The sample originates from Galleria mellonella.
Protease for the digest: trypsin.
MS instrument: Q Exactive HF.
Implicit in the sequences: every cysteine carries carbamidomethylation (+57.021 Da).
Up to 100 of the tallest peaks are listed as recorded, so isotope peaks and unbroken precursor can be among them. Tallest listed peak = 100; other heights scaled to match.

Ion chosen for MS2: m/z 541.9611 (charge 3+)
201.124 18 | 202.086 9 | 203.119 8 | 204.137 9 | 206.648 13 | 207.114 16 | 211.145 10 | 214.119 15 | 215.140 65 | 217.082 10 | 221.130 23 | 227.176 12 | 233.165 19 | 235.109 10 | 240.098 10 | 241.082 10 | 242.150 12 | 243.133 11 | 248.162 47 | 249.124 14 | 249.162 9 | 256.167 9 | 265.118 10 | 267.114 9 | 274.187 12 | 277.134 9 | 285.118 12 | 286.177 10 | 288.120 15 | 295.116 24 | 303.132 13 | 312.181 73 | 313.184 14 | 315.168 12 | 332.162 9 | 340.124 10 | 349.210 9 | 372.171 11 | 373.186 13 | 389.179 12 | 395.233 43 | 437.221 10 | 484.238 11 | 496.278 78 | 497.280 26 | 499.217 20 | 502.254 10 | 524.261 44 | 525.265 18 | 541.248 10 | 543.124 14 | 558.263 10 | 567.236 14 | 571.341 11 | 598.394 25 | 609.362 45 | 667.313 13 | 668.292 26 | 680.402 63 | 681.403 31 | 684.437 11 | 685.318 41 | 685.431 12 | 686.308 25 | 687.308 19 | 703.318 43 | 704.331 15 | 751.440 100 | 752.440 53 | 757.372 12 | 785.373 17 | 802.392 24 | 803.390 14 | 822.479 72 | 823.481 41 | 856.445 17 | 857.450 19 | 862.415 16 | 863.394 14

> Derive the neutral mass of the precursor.
First m/z − 1.00728, then × 3: 1622.861 Da.

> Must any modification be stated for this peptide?
Negative.

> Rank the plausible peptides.
- LTGETSNVAAAITFTK, probability 0.99

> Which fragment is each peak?
y2 = 248.162, y3 = 395.233, y4 = 496.278, y5 = 609.362, y6 = 680.402, y7 = 751.440, y8 = 822.479, b2 = 215.140, b5 = 502.254, b8 = 802.392, b5-H2O = 484.238, b7-H2O = 685.318, b7-NH3 = 686.308, b8-NH3 = 785.373, int. NV = 214.119, int. TF-CO = 221.130, int. VAA = 242.150, int. TF = 249.124, int. AAI = 256.167, int. TSN-H2O = 285.118, int. AIT = 286.177, int. TGE = 288.120, int. TSN = 303.132, y4+i = 497.280, y6+i = 681.403, b7-NH3+i = 687.308, y7+i = 752.440, b8+i = 803.390, y8+i = 823.481

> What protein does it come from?
Lysosome-associated membrane glycoprotein 5 (LOC113517673, A0ABM3MZI3), residues 251 to 266.